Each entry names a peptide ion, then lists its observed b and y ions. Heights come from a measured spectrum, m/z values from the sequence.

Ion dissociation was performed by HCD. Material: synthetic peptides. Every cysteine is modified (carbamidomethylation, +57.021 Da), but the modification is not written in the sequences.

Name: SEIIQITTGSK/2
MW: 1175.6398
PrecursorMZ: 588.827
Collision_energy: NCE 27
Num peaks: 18
147.113 30 y1
217.082 999 b2
234.145 30 y2
291.166 80 y3
330.166 769 b3
367.706 30 y7(2+)
392.214 120 y4
424.248 70 y8(2+)
443.250 130 b4
480.790 80 y9(2+)
493.262 300 y5
571.309 70 b5
606.346 430 y6
684.393 30 b6
734.404 979 y7
785.440 10 b7
847.488 919 y8
960.572 450 y9

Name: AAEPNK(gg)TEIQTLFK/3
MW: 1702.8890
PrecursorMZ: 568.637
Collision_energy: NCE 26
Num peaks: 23
143.081 310 b2
147.113 50 y1
272.124 150 b3
294.181 60 y2
318.689 20 y5(2+)
363.182 20 b6(2+)
375.231 40 y6(2+)
407.265 30 y3
490.277 20 y8(2+)
508.313 90 y4
534.770 10 b9(2+)
611.346 40 y9(2+)
636.372 170 y5
668.367 40 y10(2+)
716.893 999 y11(2+)
725.358 30 b6
749.456 190 y6
781.415 100 y12(2+)
816.933 60 y13(2+)
826.405 10 b7
878.498 120 y7
955.448 60 b8
979.546 80 y8

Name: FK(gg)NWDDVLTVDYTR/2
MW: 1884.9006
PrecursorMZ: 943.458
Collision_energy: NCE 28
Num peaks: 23
175.119 70 y1
276.167 100 y2
390.214 390 b2
439.230 260 y3
504.257 330 b3
554.257 460 y4
653.325 220 y5
690.336 130 b4
754.373 559 y6
805.363 110 b5
867.457 559 y7
869.923 160 y13(2+)
920.390 70 b6
966.525 240 y8
1019.458 150 b7
1081.552 360 y9
1132.542 140 b8
1196.579 589 y10
1233.590 60 b9
1332.658 70 b10
1382.659 519 y11
1447.685 20 b11
1496.702 999 y12

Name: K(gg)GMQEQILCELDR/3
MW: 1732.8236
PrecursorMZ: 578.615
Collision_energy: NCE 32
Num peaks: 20
175.119 150 y1
280.136 10 b4(2+)
290.146 60 y2
300.167 30 b2
344.658 90 b5(2+)
346.655 80 y5(2+)
403.230 120 y3
408.687 100 b6(2+)
431.207 110 b3
465.229 40 b7(2+)
532.273 270 y4
559.266 190 b4
688.308 180 b5
692.303 999 y5
805.387 789 y6
816.367 440 b6
918.471 210 y7
929.451 190 b7
1042.535 20 b8
1046.530 20 y8

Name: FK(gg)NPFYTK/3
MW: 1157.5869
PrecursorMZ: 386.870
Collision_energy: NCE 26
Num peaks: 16
147.113 310 y1
195.610 10 b2(2+)
206.116 20 y3(2+)
248.160 420 y2
252.632 10 b3(2+)
301.158 20 b4(2+)
328.176 539 y5(2+)
390.214 210 b2
411.224 999 y3
504.257 609 b3
506.267 30 y7(2+)
558.292 360 y4
601.309 100 b4
655.345 500 y5
748.378 20 b5
769.388 140 y6

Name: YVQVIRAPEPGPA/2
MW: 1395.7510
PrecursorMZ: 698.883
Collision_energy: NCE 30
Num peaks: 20
187.108 809 y2
244.129 180 y3
263.139 200 b2
341.182 999 y4
391.198 370 b3
490.266 100 b4
567.277 50 y6
567.817 20 y11(2+)
603.350 10 b5
638.314 60 y7
759.451 100 b6
794.416 320 y8
830.488 110 b7
907.500 380 y9
927.541 10 b8
1006.568 320 y10
1056.584 629 b9
1134.627 290 y11
1210.658 180 b11
1233.695 10 y12

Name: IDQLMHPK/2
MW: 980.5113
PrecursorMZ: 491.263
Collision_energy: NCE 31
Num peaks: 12
147.113 150 y1
229.118 310 b2
244.166 460 y2
357.177 340 b3
377.207 70 y6(2+)
381.224 240 y3
434.721 220 y7(2+)
470.261 60 b4
512.265 290 y4
738.360 100 b6
753.408 460 y6
868.435 999 y7

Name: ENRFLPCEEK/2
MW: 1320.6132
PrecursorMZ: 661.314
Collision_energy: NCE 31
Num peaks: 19
147.113 290 y1
276.155 290 y2
379.203 30 b6(2+)
400.194 110 b3
405.198 90 y3
459.219 40 b7(2+)
523.740 40 b8(2+)
539.771 20 y8(2+)
547.262 130 b4
565.229 100 y4
596.793 390 y9(2+)
660.346 999 b5
662.281 859 y5
757.399 40 b6
775.365 60 y6
917.430 200 b7
922.434 70 y7
1046.472 460 b8
1175.515 280 b9

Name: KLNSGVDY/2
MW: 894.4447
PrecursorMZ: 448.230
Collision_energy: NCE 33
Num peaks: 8
182.081 999 y1
242.186 60 b2
297.108 400 y2
356.229 80 b3
443.261 70 b4
500.283 210 b5
599.351 220 b6
714.378 410 b7

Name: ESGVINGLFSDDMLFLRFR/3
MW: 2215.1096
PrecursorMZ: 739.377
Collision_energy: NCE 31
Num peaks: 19
175.119 100 y1
217.082 50 b2
274.103 150 b3
373.172 140 b4
486.256 10 b5
491.786 260 y7(2+)
549.300 170 y8(2+)
606.813 10 y9(2+)
650.329 90 y10(2+)
723.864 270 y11(2+)
780.406 120 y12(2+)
808.916 659 y13(2+)
865.938 999 y14(2+)
922.480 789 y15(2+)
972.014 40 y16(2+)
982.565 80 y7
1000.525 130 y17(2+)
1044.041 50 y18(2+)
1097.592 40 y8